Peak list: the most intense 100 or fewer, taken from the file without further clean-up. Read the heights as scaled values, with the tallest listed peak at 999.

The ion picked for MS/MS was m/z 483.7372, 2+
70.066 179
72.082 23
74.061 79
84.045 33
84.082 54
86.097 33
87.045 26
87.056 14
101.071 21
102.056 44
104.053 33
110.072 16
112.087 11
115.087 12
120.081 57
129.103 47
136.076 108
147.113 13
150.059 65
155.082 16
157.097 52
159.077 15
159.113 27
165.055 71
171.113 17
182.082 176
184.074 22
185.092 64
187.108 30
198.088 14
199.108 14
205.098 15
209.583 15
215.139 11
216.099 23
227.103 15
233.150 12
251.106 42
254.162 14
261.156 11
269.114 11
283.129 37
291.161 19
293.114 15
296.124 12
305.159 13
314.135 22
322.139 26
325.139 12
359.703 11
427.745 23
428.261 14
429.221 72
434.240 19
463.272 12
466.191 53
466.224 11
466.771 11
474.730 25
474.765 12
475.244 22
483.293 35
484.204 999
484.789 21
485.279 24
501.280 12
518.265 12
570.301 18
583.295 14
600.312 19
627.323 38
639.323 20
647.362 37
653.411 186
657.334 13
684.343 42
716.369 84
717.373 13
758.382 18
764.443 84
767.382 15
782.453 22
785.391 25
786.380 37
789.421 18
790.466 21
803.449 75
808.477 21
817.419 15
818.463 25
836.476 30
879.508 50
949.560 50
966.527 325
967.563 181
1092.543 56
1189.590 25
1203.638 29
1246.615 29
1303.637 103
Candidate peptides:
* RTGNPTGTY (moderate, 75%)
Precursor neutral mass: 965.460 Da
Interpreted peaks: immonium P (70.066), immonium T (74.061), immonium N (87.056), immonium R-17 (112.087), immonium Y (136.076), y1 (182.082), y2 (283.129), b6-18^2 (305.159), y3-18 (322.139), b4 (429.221), precursor-18^2 (474.730), b6 (627.323), b7 (684.343), b8-18 (767.382), b8 (785.391)

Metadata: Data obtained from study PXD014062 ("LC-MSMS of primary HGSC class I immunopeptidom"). Species: Homo sapiens. Experimental condition: material: ovarian tumor tissue; clinical group: high-grade serous ovarian carcinoma; extract: MHC class I immunoprecipitated peptides (W6/32). There was no protease digestion in this experiment. What were the spectra measured on? Q Exactive HF.